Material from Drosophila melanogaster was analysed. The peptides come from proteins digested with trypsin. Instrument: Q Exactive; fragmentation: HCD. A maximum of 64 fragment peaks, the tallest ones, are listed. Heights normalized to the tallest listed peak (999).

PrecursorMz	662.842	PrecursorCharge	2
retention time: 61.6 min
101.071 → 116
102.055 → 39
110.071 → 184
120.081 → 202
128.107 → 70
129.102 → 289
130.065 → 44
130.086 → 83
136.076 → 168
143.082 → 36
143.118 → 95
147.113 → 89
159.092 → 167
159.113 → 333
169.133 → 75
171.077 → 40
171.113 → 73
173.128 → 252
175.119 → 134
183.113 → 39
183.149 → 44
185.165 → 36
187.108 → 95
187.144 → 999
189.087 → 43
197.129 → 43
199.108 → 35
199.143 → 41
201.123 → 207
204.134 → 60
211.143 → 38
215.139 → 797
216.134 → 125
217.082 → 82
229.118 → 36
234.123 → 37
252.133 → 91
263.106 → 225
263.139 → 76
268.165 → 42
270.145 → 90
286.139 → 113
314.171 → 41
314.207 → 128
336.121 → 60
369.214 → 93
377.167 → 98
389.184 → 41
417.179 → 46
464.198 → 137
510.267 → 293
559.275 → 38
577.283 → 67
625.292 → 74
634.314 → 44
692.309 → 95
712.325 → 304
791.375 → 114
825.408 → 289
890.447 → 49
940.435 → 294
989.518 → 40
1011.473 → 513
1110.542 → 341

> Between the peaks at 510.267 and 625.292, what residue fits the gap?
Delta = 115.025; match: aspartate (D) (residue mass 115.027).

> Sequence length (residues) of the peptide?
It contains 12 residues.

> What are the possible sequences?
{"TLVADISDAYTR": "very high, 99%"}

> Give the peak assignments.
mz,ion
136.076,imm. Y
143.118,internal VA-CO
171.113,internal VA
173.128,internal IS-CO
175.119,y1
183.113,internal IS-H2O
187.144,a2
197.129,b2-H2O
201.123,internal IS
215.139,b2
229.118,internal DI
286.139,internal VAD
314.207,b3
510.267,y4
625.292,y5
712.325,y6
825.408,y7
940.435,y8
1011.473,y9
1110.542,y10

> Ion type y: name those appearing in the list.
y1, y4, y5, y6, y7, y8, y9 and y10.

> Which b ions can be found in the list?
b2 and b3.